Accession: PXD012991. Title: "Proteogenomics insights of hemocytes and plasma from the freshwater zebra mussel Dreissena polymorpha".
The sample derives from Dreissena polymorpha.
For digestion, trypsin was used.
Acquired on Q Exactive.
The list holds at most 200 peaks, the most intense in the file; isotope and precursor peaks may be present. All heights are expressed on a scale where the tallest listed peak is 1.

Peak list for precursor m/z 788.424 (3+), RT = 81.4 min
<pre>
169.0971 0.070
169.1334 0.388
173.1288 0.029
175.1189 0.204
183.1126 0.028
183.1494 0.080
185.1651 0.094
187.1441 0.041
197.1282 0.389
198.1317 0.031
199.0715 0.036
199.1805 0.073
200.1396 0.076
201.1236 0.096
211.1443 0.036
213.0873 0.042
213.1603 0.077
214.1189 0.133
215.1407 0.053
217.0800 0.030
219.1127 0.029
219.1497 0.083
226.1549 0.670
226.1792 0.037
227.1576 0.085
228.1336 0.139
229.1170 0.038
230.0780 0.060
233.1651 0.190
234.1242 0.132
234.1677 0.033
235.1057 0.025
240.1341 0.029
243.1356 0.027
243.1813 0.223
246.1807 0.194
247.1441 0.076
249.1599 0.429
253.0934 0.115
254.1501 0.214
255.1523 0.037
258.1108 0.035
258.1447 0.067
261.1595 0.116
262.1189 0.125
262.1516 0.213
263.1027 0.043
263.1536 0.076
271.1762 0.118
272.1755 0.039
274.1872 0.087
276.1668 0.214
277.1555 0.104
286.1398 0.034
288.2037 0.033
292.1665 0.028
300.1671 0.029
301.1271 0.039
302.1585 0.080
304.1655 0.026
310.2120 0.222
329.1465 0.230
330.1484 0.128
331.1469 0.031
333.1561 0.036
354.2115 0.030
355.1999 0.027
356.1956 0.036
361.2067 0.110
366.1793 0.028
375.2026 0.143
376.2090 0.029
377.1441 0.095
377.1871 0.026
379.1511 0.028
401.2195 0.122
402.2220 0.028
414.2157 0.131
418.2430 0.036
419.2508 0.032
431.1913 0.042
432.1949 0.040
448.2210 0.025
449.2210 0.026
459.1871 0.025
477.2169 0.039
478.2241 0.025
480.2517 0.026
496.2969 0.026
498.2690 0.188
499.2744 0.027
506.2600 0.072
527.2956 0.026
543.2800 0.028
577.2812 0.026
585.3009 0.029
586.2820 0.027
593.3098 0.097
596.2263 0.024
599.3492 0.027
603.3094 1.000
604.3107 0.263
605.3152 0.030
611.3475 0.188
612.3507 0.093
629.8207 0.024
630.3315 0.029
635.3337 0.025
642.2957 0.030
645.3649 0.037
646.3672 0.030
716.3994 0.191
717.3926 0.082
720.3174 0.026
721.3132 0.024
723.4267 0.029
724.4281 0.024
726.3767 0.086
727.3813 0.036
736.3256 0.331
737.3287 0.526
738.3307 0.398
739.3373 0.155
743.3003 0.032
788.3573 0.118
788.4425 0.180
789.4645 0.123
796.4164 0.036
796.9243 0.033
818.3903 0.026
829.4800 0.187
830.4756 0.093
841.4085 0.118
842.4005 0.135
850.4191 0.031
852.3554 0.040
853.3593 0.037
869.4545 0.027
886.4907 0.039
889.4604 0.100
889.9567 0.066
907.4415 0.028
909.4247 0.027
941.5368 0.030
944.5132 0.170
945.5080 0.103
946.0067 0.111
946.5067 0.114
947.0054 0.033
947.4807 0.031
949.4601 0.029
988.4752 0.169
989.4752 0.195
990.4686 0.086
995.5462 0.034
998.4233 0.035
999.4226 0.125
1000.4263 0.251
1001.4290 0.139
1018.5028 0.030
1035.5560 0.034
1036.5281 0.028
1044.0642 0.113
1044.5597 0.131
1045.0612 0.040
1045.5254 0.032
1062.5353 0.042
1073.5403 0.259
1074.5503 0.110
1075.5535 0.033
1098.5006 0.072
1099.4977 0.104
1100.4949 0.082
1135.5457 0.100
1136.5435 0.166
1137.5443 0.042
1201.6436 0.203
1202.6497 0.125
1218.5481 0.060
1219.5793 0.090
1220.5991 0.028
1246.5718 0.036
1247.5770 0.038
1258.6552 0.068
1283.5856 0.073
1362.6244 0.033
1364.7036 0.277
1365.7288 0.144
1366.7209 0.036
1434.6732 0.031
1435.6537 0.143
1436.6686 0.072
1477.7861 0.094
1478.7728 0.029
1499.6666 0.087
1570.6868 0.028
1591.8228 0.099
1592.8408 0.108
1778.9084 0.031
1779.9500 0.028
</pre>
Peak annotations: 175.1189 -> y(1); 276.1668 -> y(2); 506.2600 -> y(4); 603.3094 -> y(5); 302.1585 -> y(5)²⁺; 716.3994 -> y(6); 829.4800 -> y(7); 944.5132 -> y(8); 1073.5403 -> y(9); 1201.6436 -> y(10); 1364.7036 -> y(11); 1477.7861 -> y(12); 1591.8228 -> y(13); 796.4164 -> y(13)²⁺; 889.4604 -> y(14)²⁺; 995.5462 -> y(16)²⁺; 1044.0642 -> y(17)²⁺; 277.1555 -> b(2); 886.4907 -> b(7); 585.3009 -> y(5)-H2O; 586.2820 -> y(5)-NH3; 356.1956 -> b(3)-H2O; 869.4545 -> b(7)-NH3; 1035.5560 -> b(17)-H2O²⁺; 249.1599 -> a(2); 310.2120 -> internal-PVL; 414.2157 -> internal-LWN; 527.2956 -> internal-LWNL; 577.2812 -> internal-WNLY; 604.3107 -> y(5) iso1; 605.3152 -> y(5) iso2; 796.9243 -> y(13)²⁺ iso1; 889.9567 -> y(14)²⁺ iso1; 1044.5597 -> y(17)²⁺ iso1; 1045.0612 -> y(17)²⁺ iso2; 1074.5503 -> y(9) iso1; 1075.5535 -> y(9) iso2; 1202.6497 -> y(10) iso1
Best hit: IYPVLWNLYKEDLLPTETR (prob. 0.99)
Modified residues: none
Chemical formula: C112H171N25O31
Calculated mass: 2362.2573 Da
Bonds covered: 15 of 18
Stretches of unproven order: I1-Y2, V4-L5, T16-E17